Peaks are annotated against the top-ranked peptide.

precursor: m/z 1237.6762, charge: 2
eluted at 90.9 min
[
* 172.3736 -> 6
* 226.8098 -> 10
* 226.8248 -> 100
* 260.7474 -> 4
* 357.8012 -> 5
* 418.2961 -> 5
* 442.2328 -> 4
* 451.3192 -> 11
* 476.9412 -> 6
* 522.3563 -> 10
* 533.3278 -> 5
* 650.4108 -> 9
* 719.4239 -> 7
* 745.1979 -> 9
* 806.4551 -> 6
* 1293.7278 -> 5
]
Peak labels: y1 +K[TMTpro] = 451.3192 | y2 +A = 522.3563 | y3 +Q = 650.4108 | y9 = 1293.7278 | b1 +[TMTpro]-I = 418.2961 | b2 +D = 533.3278 | b4 +SV = 719.4239 | b5 +S = 806.4551
Potential peptides:
- [TMTpro]-IDSVSFEVMEQALAQAK[TMTpro] | 0.99
Modifications: a TMTpro tag on the N-terminus and a TMTpro tag on K17
Calculated monoisotopic mass: 2473.3384 Da
Precursor error: -0.2 ppm
Intensity explained: 29%
Backbone bonds with an ion: 8 of 16
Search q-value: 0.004
Neutral mass: 2473.338 Da
Order not shown by the fragments: S3-V4, F6-V8, M9-A14

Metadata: Source organism: Bdellovibrio bacteriovorus HD100. Sample conditions: strain: HD100 and K-12 MG1655; material: cell pellet; genotype: wild type; medium: Ca/HEPES buffer. The protease used was trypsin. Instrument | Orbitrap Fusion Lumos.